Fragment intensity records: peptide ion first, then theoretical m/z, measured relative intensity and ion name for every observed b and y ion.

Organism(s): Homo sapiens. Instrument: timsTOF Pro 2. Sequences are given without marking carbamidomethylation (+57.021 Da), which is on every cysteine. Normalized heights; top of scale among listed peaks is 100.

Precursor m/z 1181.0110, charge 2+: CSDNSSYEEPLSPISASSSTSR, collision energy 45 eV
<peaks>
[477.140, 100] <b4>
[624.295, 31] <y6>
[782.364, 48] <y8>
[814.267, 67] <b7>
[992.501, 53] <y10>
[1072.352, 31] <b9>
[1289.670, 44] <y13>
[1547.755, 48] <y15>
</peaks>

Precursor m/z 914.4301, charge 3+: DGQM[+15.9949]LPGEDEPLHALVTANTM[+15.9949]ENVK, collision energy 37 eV
<peaks>
[301.114, 33] <b3>
[360.224, 38] <y3>
[448.150, 100] <b4>
[561.234, 79] <b5>
[636.302, 26] <y5>
[658.286, 26] <b6>
[715.308, 14] <b7>
[827.435, 43] <y15++>
[844.351, 12] <b8>
[851.393, 31] <y7>
[891.956, 34] <y16++>
[922.430, 15] <y8>
[1013.991, 39] <y18++>
[1023.478, 34] <y9>
[1042.502, 33] <y19++>
[1088.420, 22] <b10>
[1091.028, 47] <y20++>
[1147.570, 57] <y21++>
[1235.630, 7] <y11>
</peaks>

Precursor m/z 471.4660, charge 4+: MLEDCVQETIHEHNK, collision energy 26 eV
<peaks>
[374.174, 56] <b3>
[389.204, 100] <y6++>
[398.215, 58] <y3>
[489.201, 34] <b4>
[504.249, 70] <y8++>
[568.278, 56] <y9++>
[664.316, 29] <y5>
[878.448, 13] <y7>
</peaks>

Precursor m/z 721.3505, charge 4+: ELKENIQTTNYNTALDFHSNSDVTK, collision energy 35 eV
<peaks>
[347.229, 35] <y3>
[614.314, 46] <b5>
[663.331, 18] <y6>
[667.323, 53] <y12++>
[727.398, 41] <b6>
[750.363, 36] <y7>
[774.868, 44] <y14++>
[855.457, 24] <b7>
[856.400, 53] <y15++>
[913.421, 100] <y16++>
[1057.552, 38] <b9>
[1149.517, 61] <y10>
</peaks>

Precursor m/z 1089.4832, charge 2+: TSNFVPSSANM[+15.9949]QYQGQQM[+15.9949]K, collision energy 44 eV
<peaks>
[303.130, 58] <b3>
[422.207, 56] <y3>
[450.198, 52] <b4>
[549.267, 72] <b5>
[550.265, 73] <y4>
[607.287, 45] <y5>
[733.352, 31] <b7>
[735.345, 50] <y6>
[891.421, 27] <b9>
[898.409, 100] <y7>
[1629.700, 18] <y14>
</peaks>

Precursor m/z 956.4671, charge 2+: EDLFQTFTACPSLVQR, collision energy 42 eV
<peaks>
[303.178, 42] <y2>
[358.161, 44] <b3>
[402.246, 46] <y3>
[505.229, 49] <b4>
[602.362, 49] <y5>
[633.288, 31] <b5>
[699.415, 100] <y6>
[734.336, 62] <b6>
[859.445, 52] <y7>
[881.404, 39] <b7>
[930.483, 32] <y8>
[982.452, 28] <b8>
[1031.530, 56] <y9>
[1213.519, 7] <b10>
[1397.604, 40] <b12>
</peaks>

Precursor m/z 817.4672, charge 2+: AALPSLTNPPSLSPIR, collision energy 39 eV
<peaks>
[256.166, 78] <b3>
[385.256, 100] <y3>
[472.288, 79] <y4>
[553.334, 56] <b6>
[585.372, 39] <y5>
[654.382, 57] <b7>
[768.425, 74] <b8>
[769.457, 52] <y7>
[865.478, 60] <b9>
[866.509, 93] <y8>
[980.552, 38] <y9>
[1081.600, 34] <y10>
[1281.716, 41] <y12>
[1378.769, 24] <y13>
</peaks>

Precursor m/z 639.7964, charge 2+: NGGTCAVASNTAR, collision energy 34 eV
<peaks>
[461.247, 100] <y4>
[548.279, 95] <y5>
[619.316, 80] <y6>
[718.384, 49] <y7>
[789.421, 70] <y8>
[949.452, 56] <y9>
</peaks>

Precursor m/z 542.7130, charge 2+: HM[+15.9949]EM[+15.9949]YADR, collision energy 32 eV
<peaks>
[361.183, 100] <y3>
[561.180, 98] <b4>
[800.324, 88] <y6>
[910.307, 100] <b7>
[947.360, 40] <y7>
</peaks>